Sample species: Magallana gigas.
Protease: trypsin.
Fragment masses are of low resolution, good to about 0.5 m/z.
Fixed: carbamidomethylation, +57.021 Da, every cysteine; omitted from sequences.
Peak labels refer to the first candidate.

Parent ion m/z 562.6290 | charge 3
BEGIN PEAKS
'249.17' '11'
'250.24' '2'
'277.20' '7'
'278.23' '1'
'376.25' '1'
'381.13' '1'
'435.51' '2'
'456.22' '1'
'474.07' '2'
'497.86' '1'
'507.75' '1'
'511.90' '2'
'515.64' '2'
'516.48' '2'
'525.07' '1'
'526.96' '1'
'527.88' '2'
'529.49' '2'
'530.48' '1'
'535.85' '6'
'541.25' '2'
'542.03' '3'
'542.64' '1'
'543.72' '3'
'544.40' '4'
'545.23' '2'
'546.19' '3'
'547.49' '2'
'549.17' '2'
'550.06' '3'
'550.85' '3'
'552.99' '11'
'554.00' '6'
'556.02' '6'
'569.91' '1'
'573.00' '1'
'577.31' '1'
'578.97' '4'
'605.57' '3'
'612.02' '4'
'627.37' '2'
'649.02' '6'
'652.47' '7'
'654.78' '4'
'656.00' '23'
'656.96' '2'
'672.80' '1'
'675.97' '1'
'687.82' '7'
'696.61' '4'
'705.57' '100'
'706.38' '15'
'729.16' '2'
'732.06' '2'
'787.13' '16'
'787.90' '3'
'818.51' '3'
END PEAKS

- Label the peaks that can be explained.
  y10^2	556.02
y11^2 +V	605.57
y12^2 +T	656.00
y13^2 +V	705.57
y14^2 +Y	787.13
b2 +IY	277.20
b11^2	649.02
a2	249.17

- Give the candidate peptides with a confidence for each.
  1) IYVTVYADNKETAAK (0.99)

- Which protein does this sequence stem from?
  Uncharacterized protein (A0A8W8IVL7), residues 294 to 308 (not unique: other genes encoding it, 3).